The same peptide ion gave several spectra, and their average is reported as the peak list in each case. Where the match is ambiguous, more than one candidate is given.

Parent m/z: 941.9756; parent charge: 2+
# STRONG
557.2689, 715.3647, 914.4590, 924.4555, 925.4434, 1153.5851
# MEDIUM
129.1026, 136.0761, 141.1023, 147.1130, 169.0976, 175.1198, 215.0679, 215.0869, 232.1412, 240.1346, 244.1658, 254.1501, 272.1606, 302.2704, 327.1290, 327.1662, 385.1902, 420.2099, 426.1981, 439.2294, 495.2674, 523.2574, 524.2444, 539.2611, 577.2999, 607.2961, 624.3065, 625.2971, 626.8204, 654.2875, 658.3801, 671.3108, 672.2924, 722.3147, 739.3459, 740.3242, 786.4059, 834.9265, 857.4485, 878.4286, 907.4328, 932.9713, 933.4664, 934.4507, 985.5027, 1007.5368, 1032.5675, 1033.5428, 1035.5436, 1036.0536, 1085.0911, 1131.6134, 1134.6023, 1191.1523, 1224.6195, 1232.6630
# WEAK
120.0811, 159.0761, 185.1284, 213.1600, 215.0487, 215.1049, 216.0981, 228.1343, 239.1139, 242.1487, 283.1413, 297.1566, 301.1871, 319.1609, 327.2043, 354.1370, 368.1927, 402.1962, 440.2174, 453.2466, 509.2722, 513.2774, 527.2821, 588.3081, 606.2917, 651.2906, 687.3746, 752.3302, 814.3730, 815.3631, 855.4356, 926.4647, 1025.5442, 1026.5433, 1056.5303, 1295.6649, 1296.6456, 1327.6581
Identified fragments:
- 175.1198: y1 +R
- 232.1412: y2 +G
- 588.3081: y5 +QIN(+0.98)
- 687.3746: y6 +V
- 1032.5675: y9 +TML
- 1131.6134: y10 +V
- 1232.6630: y11 +T
- 834.9265: y15++
- 215.1049: b2 +VD
- 651.2906: b6
- 752.3302: b7 +T
- 426.1981: b8++ +V
- 1295.6649: b12
- 914.4590: y8-NH3
- 934.4507: b9-H2O
- 932.9713: prec-H2O++
- 933.4664: prec-NH3++
Interpretation: VDANNHTVTMLVQIN(+0.98)GR - very high
Modifications: deamidation on N15 | Chemical formula: C78H131N25O27S | Explained intensity: 18% | Bonds covered: 8 of 16 | Protein match: Uncharacterized protein YdjY (ydjY, P76220) | Location: 50-66 | Stretches of unproven order: V1-D2, A3-H6, T9-L11, Q13-N15

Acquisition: Organism: Escherichia coli. Fragmentation: HCD.